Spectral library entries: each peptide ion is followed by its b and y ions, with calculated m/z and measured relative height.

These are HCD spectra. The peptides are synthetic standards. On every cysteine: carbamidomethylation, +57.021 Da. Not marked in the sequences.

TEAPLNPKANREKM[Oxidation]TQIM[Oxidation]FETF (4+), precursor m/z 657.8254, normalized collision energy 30
166.086  0.58 [y1]
231.098  1.00 [b2]
267.134  0.61 [y2]
302.135  0.21 [b3]
396.177  0.01 [y3]
399.187  0.01 [b4]
543.245  0.01 [y4]
609.312  0.01 [b16+++]
647.007  0.05 [b17+++]
696.019  0.03 [b18+++]
745.042  0.10 [b19+++]
776.389  0.05 [y19+++]
788.056  0.03 [b20+++]
798.912  0.03 [b14++]
800.068  0.10 [y20+++]
913.465  0.02 [b16++]
970.007  0.06 [b17++]
1001.990  0.06 [y16++]
1043.525  0.03 [b18++]
1117.059  0.02 [b19++]

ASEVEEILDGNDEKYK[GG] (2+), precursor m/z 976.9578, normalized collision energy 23
261.156  0.56 [y1]
288.119  0.12 [b3]
387.187  0.14 [b4]
424.219  0.33 [y2]
516.230  0.11 [b5]
552.314  0.27 [y3]
645.273  0.41 [b6]
758.357  0.59 [b7]
783.868  0.08 [y12++]
796.384  0.12 [y5]
833.402  0.17 [y13++]
871.441  0.27 [b8]
910.427  0.11 [y6]
941.439  0.15 [y15++]
967.448  1.00 [y7]
986.468  0.30 [b9]
1082.475  0.93 [y8]
1195.559  0.90 [y9]
1272.559  0.15 [b12]
1308.643  0.29 [y10]
1437.686  0.19 [y11]
1529.697  0.10 [b14]
1566.728  0.15 [y12]
1692.760  0.14 [b15]

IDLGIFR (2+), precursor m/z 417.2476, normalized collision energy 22
175.119  0.02 [y1]
229.118  0.54 [b2]
303.192  0.10 [y5++]
322.187  0.11 [y2]
342.202  0.06 [b3]
399.224  0.03 [b4]
435.271  0.10 [y3]
492.293  0.64 [y4]
605.377  1.00 [y5]
720.404  0.72 [y6]